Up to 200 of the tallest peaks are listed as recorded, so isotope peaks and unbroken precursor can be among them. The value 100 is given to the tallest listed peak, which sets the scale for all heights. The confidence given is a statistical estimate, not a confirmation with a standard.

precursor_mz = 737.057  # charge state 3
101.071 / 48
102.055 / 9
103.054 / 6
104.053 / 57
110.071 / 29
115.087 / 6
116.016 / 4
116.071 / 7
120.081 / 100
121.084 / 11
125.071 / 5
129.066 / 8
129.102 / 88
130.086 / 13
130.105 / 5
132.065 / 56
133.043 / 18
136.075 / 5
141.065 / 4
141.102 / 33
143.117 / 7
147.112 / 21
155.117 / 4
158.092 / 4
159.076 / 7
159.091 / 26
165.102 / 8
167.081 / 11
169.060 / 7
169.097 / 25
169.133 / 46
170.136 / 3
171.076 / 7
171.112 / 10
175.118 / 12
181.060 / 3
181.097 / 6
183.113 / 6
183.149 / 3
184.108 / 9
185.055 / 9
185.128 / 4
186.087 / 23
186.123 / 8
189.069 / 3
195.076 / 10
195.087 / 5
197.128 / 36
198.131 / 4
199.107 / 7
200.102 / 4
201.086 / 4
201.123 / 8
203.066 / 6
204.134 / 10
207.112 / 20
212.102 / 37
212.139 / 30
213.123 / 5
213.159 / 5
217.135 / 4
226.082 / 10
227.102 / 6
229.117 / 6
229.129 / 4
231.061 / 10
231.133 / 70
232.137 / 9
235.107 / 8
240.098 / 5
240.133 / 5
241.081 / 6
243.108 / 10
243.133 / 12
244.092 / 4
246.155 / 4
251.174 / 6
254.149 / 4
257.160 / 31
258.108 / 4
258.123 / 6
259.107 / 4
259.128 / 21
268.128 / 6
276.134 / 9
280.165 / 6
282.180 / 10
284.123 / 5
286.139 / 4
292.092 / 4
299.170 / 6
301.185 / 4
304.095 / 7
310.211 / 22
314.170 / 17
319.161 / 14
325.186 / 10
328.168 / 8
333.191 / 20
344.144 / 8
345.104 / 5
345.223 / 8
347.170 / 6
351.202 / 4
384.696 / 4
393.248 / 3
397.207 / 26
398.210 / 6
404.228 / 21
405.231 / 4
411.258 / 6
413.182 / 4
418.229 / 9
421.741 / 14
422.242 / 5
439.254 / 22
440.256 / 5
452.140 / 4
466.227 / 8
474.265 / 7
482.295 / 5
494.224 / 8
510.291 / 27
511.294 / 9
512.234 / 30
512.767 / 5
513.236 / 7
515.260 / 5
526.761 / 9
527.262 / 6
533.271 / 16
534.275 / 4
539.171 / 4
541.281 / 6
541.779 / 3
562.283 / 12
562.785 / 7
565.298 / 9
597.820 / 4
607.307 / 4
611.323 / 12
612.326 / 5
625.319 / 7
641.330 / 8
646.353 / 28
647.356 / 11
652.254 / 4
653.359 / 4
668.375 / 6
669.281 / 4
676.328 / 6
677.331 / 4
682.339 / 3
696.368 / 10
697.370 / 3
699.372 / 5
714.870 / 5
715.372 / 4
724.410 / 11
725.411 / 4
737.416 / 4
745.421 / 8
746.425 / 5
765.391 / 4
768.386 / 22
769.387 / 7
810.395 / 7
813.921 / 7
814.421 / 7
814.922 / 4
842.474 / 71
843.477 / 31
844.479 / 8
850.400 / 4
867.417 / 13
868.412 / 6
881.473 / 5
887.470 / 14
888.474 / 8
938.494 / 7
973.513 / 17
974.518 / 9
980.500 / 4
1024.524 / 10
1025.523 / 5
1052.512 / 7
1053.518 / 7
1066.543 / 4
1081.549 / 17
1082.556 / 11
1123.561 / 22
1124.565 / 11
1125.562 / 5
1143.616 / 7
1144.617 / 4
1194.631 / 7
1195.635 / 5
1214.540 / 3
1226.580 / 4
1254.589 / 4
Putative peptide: [+57.0215]-AKPALDDLGQGLMPVLEAWK
Certainty: likely
Other possibilities: AK[+57.0215]PALDDLGQGLMPVLEAWK (long shot)
The fragments leave the site open.
Neutral mass: 2208.149 Da
Annotated peaks, assuming the first:
* 147.112 = y1 +K
* 333.191 = y2 +W
* 404.228 = y3 +A
* 533.271 = y4 +E
* 646.353 = y5 +L
* 745.421 = y6 +V
* 842.474 = y7 +P
* 421.741 = y7++
* 973.513 = y8 +M
* 1143.616 = y10 +GL
* 129.066 = b1 +[+57.0215]-A
* 257.160 = b2 +K
* 653.359 = b6
* 768.386 = b7 +D
* 384.696 = b7++
* 881.473 = b8 +L
* 938.494 = b9 +G
* 1066.543 = b10 +Q
* 1123.561 = b11 +G
* 562.283 = b11++
* 129.102 = y1-H2O
* 130.086 = y1-NH3
* 515.260 = y4-H2O
* 240.133 = b2-NH3
* 120.081 = b2-H2O++
* 169.097 = b3-NH3++
* 101.071 = a1
* 243.108 = int GQG
* 282.180 = int PAL
* 286.139 = int DLG
* 299.170 = int LGQ
* 310.211 = int PVL
* 314.170 = int LEA
* 328.168 = int MPV
* 344.144 = int LDD
* 397.207 = int PALD
* 439.254 = int PVLE
* 510.291 = int PVLEA
* 512.234 = int PALDD
* 625.319 = int PALDDL
* 696.368 = int PVLEAW
* 102.055 = imm(E)
* 104.053 = imm(M)
* 159.091 = imm(W)
* 130.105 = y1-H2O 13C
* 398.210 = int PALD 13C
* 405.231 = y3 13C
* 422.242 = y7++ 13C
* 440.256 = int PVLE 13C
* 511.294 = int PVLEA 13C
* 513.236 = int PALDD 13C
* 534.275 = y4 13C
* 562.785 = b11++ 13C
* 647.356 = y5 13C
* 697.370 = int PVLEAW 13C
* 746.425 = y6 13C
* 769.387 = b7 13C
* 843.477 = y7 13C
* 844.479 = y7 13C2
* 974.518 = y8 13C
* 1124.565 = b11 13C
* 1125.562 = b11 13C2
* 1144.617 = y10 13C

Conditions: Derived from Rattus norvegicus. Sample conditions: method: nanoLC-MS/MS, data-dependent acquisition, label-free. For digestion, trypsin was used.